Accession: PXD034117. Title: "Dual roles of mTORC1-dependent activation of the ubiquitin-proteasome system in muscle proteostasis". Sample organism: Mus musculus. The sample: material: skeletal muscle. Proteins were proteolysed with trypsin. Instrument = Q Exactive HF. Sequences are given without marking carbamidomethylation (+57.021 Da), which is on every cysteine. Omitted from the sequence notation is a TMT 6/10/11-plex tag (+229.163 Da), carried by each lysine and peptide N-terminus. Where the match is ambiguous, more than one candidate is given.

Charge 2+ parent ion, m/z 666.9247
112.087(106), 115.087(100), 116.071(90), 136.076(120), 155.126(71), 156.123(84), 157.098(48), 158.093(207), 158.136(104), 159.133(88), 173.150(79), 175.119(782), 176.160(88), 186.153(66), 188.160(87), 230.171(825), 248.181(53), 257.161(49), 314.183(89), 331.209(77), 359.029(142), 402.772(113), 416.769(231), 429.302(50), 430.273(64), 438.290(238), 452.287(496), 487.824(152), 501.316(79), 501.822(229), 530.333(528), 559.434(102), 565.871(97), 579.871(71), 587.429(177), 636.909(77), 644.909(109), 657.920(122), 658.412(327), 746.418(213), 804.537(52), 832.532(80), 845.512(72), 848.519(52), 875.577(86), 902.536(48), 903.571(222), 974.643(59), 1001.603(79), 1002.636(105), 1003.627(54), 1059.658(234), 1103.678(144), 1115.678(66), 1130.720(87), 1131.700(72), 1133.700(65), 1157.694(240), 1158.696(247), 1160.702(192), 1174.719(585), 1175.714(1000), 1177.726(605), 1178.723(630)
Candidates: {"KGSTAVGVR": "99%"}
Theoretical neutral mass: 1331.8291 Da; Precursor error: +4.3 ppm; Cleavages seen: 6 of 8; Protein: Proteasome subunit alpha type-7 (Psma7, Q9Z2U0); Protein positions: 28-36; Species: Mus musculus; Measured neutral mass: 1331.835 Da
Fragment matches: 112.087 -> imm. R-NH3, 158.093 -> y1-NH3, 175.119 -> y1, 230.171 -> cleaved tag, 257.161 -> y2-NH3, 314.183 -> y3-NH3, 331.209 -> y3, 416.769 -> b4++, 452.287 -> b5++, 501.316 -> y5, 501.822 -> b6++, 530.333 -> b7++, 559.434 -> a1, 579.871 -> b8++, 587.429 -> b1, 657.920 -> prec-H2O++, 658.412 -> prec-NH3++, 746.418 -> y8, 804.537 -> a4, 832.532 -> b4, 875.577 -> a5, 903.571 -> b5, 974.643 -> a6, 1002.636 -> b6, 1059.658 -> b7